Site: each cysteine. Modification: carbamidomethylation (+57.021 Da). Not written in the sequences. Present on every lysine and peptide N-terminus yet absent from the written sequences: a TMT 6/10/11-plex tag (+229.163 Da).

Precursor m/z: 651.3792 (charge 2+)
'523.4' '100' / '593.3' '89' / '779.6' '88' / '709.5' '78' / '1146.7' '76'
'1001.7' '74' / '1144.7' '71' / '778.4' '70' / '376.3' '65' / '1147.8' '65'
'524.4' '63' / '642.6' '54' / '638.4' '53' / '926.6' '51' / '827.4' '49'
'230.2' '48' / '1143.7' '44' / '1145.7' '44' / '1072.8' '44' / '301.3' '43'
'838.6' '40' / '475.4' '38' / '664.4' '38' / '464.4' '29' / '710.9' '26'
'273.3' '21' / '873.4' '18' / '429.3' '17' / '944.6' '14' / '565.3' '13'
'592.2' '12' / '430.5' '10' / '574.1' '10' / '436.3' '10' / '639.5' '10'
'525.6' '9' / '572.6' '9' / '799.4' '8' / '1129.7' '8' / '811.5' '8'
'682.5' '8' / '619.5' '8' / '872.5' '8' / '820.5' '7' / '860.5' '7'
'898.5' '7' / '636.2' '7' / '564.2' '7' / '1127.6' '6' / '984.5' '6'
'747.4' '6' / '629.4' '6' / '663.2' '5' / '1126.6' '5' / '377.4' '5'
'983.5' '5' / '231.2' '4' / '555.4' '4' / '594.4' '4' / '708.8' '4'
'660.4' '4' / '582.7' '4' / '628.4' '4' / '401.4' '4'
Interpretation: LYSEGFK (0.30); else something unlisted (0.70)
Observed mass: 1300.744 Da
Fragment annotation: 376.3 -> y(1), 377.4 -> y(1) 13C, 523.4 -> y(2), 593.3 -> b(3), 594.4 -> b(3) 13C, 642.6 -> prec-18(2+), 709.5 -> y(4), 779.6 -> b(5), 898.5 -> a(6), 926.6 -> b(6)

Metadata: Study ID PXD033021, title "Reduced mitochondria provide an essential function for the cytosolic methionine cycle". This sample is of Paratrimastix pyriformis origin. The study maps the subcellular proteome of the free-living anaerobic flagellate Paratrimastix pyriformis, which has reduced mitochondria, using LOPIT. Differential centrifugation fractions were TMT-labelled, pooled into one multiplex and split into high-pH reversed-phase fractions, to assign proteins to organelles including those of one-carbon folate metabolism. Sample conditions: material: cells; tmt channels: differential centrifugation subcellular fractions (LOPIT). Cleaved with trypsin. MS instrument: Orbitrap Fusion | fragmentation: CID. Expect fragment mass errors of up to 0.5 m/z.